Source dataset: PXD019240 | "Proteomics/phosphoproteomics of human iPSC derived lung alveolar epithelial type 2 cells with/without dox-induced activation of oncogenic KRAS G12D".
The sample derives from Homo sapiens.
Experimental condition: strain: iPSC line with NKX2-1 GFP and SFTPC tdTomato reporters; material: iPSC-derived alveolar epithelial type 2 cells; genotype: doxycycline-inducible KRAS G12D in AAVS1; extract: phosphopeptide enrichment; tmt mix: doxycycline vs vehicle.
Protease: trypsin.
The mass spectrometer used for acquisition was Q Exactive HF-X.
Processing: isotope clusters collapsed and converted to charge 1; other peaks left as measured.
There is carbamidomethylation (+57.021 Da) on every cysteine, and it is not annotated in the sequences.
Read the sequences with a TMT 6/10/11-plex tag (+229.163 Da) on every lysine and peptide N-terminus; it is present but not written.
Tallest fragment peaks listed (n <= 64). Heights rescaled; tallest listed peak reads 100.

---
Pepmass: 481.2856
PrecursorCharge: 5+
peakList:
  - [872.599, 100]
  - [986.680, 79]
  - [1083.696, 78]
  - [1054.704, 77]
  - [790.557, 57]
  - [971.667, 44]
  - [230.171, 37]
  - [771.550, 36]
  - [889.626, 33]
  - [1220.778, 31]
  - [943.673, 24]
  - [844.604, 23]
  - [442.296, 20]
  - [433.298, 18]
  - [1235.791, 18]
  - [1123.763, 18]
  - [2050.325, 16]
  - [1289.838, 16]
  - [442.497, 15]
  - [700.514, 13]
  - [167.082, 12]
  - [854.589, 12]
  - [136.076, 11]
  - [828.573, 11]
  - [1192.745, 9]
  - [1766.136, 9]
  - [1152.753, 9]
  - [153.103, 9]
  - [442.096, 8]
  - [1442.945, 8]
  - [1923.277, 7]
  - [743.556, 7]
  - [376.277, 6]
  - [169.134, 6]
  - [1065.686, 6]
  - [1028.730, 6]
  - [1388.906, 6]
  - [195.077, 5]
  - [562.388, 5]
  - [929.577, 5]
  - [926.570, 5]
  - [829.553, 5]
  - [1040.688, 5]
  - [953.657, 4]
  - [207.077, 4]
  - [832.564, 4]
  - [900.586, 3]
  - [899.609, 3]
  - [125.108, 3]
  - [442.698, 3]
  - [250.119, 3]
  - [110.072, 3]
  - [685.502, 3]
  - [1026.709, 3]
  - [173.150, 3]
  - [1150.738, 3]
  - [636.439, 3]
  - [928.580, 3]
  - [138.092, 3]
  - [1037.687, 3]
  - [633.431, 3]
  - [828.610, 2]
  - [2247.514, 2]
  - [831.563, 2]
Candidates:
1. LKATVT(+79.97)PS(+79.97)PVKGK - very high
PTMs: phosphorylation on T6 and phosphorylation on S8
Molecular formula: C92[13C]16H190N20[15N]4O31P2
Explained intensity: 59%
Backbone bonds with an ion: 9 of 12
Species: Homo sapiens
Neutral mass: 2401.392 Da
Peak labels: 230.171: intact tag | 376.277: y1 | 433.298: y2 | 700.514: b2 | 743.556: a3 | 771.550: b3 | 790.557: y3 | 844.604: a4 | 854.589: b4-H2O | 872.599: b4 | 889.626: y4 | 943.673: a5 | 953.657: b5-H2O | 971.667: b5 | 986.680: y5 | 1054.704: b6-H3PO4 | 1152.753: y7-H3PO4